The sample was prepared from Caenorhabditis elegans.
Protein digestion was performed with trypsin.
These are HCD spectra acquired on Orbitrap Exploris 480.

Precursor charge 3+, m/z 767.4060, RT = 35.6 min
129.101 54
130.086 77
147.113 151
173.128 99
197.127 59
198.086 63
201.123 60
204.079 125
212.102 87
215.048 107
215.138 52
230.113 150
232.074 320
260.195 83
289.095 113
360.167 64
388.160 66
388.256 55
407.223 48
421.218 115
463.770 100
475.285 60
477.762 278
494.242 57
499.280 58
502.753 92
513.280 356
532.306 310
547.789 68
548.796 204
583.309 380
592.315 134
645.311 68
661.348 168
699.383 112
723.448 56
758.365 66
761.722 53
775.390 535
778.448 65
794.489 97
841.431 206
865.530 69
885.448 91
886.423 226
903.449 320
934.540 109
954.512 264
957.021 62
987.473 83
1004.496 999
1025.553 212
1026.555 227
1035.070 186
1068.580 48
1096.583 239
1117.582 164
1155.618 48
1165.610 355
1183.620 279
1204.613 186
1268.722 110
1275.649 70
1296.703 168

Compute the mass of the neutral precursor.
The value is 2299.196 Da, the product of (m/z − 1.00728) and 3.

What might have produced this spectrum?
AC[Carbamidomethyl]GVTRPVIAASITQNEGSQLK (0.99)

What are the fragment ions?
- 129.101: y1-H2O
- 130.086: y1-NH3
- 147.113: y1
- 173.128: int VT-CO
- 197.127: int PV
- 201.123: int VT
- 204.079: a2
- 212.102: int TQ-H2O
- 215.138: int IT
- 230.113: int TQ
- 232.074: b2
- 260.195: y2
- 289.095: b3
- 360.167: a4
- 388.160: b4
- 388.256: y3
- 421.218: b8²⁺
- 475.285: y4
- 477.762: b9²⁺
- 494.242: y9-NH3²⁺
- 502.753: y9²⁺
- 513.280: b10²⁺
- 532.306: y5
- 548.796: b11²⁺
- 583.309: b12-H2O²⁺
- 592.315: b12²⁺
- 645.311: b6
- 661.348: y6
- 699.383: b14²⁺
- 758.365: y7-NH3
- 761.722: precursor-NH3³⁺
- 775.390: y7
- 841.431: b8
- 885.448: y8-H2O
- 886.423: y8-NH3
- 903.449: y8
- 954.512: b9
- 957.021: y18²⁺
- 987.473: y9-NH3
- 1004.496: y9
- 1025.553: b10
- 1026.555: y20-NH3²⁺
- 1035.070: y20²⁺
- 1096.583: b11
- 1117.582: y10
- 1155.618: a12
- 1165.610: b12-H2O
- 1183.620: b12
- 1204.613: y11
- 1275.649: y12
- 1296.703: b13

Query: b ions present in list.
b2, b3, b4, b6, b8, b9, b10, b11, b12, b13 and b14.